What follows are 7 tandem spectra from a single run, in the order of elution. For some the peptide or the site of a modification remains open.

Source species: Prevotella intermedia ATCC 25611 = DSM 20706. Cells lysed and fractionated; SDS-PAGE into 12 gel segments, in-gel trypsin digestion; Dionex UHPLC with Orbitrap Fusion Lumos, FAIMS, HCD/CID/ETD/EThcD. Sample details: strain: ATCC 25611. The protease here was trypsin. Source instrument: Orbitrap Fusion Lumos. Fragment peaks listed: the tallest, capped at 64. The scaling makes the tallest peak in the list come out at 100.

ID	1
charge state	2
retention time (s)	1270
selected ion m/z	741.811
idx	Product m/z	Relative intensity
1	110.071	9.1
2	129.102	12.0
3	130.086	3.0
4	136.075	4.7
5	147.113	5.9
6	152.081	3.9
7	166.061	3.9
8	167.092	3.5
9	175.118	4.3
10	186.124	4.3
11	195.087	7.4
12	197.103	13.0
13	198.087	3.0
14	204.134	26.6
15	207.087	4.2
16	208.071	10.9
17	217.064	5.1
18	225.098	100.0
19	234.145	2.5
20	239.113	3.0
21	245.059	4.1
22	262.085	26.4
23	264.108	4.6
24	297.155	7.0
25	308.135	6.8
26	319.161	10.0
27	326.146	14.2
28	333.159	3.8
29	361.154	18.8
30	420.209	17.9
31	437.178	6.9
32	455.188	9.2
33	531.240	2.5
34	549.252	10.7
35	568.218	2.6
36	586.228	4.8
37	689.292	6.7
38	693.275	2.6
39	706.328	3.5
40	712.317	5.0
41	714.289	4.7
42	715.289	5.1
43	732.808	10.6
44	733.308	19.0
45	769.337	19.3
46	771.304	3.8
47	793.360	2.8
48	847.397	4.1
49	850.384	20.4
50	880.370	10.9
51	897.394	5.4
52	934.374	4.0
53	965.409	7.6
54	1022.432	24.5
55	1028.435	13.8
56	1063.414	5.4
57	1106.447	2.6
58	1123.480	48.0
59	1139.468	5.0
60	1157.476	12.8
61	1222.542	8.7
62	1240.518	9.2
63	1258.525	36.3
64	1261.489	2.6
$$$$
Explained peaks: none made
Interpretation: not identified
Neutral mass: 1481.607 Da
Some peaks fit a peptide that may have been co-isolated: M(ox)NVTGDGSGC(cam)NTVR, 2+, precursor 742.31. Ions: y1 175.118, b2 262.085, b3 361.154, y6 706.328, y7 793.360, y8 850.384, y9 965.409, y10 1022.432, y11 1123.480, y12 1222.542

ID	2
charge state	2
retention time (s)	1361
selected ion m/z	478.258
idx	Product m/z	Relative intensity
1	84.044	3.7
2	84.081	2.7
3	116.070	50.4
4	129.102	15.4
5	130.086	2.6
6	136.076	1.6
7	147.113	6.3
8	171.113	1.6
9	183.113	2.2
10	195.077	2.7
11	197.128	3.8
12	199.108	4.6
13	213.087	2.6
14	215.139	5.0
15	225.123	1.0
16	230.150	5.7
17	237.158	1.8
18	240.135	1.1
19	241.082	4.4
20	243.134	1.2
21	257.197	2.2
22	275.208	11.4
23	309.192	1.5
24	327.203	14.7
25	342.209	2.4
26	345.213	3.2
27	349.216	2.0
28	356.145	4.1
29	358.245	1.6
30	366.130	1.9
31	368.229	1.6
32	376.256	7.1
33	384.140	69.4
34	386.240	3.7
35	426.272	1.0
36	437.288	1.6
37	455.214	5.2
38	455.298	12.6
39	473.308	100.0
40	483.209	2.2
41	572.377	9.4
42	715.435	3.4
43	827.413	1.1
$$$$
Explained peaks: none made
Interpretation: unknown
Neutral mass: 954.501 Da

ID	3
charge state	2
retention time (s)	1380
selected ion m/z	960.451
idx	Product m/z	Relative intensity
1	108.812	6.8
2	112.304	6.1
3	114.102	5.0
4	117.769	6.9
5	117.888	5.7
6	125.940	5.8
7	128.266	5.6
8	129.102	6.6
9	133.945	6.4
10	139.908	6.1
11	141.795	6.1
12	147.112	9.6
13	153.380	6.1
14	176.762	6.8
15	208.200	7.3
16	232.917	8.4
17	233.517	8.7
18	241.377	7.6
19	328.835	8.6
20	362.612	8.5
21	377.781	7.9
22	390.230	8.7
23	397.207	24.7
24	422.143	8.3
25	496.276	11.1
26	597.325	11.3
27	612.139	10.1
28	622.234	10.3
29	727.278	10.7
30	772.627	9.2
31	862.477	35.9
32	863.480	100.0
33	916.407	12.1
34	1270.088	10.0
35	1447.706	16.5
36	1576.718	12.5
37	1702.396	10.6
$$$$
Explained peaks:
129.102  y1-H2O
147.112  y1
397.207  y3
496.276  y4
597.325  y5
1447.706  y12
Interpretation: NTQESDKQTYQTVYSK, 90%
Molecular formula: C81H126N22O32
Explained intensity: 18%
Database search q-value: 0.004
Neutral mass: 1918.887 Da
Residues the ladder does not order: N1-E4, S5-Q11, Y14-S15

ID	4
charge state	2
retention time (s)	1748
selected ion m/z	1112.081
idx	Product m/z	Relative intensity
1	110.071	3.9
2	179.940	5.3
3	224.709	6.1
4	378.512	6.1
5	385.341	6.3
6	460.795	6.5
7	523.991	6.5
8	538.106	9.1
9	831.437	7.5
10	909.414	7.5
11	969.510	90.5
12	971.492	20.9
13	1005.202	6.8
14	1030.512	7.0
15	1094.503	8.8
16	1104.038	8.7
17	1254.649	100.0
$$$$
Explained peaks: none made
Interpretation: no peptide assigned
Neutral mass: 2222.147 Da

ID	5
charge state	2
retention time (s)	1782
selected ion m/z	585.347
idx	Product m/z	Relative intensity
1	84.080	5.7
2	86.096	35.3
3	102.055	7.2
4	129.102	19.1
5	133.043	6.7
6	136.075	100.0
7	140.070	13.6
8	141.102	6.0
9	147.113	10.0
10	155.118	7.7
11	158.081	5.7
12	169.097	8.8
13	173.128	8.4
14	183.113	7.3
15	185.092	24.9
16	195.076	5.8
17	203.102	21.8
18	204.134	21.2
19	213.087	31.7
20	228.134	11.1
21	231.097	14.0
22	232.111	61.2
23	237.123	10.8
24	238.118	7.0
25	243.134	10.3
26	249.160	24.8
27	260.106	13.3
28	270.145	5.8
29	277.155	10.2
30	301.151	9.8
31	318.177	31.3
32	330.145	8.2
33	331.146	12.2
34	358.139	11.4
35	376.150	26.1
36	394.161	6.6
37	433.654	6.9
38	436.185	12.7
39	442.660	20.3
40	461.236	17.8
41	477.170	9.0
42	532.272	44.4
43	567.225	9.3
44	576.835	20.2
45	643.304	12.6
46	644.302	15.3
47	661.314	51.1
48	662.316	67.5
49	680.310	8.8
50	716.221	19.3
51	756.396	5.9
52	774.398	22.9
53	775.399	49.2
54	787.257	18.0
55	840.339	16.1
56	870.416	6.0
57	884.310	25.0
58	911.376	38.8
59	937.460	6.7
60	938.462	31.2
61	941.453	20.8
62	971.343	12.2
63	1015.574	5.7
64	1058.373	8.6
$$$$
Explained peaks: none made
Interpretation: no peptide assigned
Neutral mass: 1168.679 Da

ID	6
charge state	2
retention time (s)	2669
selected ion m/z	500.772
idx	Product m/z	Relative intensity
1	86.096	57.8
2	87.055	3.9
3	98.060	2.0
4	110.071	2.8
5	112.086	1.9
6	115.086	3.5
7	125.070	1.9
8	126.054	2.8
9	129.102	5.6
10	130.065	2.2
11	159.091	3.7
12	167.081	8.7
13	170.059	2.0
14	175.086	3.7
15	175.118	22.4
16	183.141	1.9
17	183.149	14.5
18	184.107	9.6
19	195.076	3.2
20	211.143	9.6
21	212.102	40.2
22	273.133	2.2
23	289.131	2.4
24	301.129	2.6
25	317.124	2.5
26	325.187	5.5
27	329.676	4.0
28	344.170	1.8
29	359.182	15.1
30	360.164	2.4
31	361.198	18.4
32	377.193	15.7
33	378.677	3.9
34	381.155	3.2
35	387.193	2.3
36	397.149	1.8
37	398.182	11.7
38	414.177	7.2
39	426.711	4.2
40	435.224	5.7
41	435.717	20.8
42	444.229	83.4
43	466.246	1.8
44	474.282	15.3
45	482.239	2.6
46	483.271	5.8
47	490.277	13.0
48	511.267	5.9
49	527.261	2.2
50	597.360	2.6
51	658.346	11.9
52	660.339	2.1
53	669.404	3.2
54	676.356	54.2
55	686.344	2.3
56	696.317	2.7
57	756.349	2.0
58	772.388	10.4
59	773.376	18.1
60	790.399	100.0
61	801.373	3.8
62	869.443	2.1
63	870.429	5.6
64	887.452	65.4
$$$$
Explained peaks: none made
Interpretation: unidentified
Neutral mass: 999.529 Da

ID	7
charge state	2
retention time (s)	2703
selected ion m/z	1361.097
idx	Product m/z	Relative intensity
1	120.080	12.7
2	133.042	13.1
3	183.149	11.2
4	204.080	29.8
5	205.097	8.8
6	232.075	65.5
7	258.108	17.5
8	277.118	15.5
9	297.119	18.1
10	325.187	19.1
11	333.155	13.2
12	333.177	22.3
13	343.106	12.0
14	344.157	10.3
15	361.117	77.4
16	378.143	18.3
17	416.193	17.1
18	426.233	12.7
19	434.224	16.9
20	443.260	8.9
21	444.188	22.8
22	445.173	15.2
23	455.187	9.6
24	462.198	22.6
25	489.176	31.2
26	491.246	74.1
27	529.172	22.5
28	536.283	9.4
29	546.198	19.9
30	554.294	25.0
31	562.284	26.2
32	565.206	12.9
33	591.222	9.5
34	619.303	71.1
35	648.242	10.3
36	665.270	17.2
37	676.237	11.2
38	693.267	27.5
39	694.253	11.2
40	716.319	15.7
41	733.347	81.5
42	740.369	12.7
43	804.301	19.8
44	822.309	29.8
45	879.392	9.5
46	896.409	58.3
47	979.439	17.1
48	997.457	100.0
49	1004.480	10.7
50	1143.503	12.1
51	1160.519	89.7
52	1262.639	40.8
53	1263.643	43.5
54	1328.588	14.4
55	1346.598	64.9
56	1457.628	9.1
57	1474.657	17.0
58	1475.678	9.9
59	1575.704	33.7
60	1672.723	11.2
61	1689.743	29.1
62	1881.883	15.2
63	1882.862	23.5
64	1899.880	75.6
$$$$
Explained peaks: none made
Interpretation: no reliable match
Neutral mass: 2720.179 Da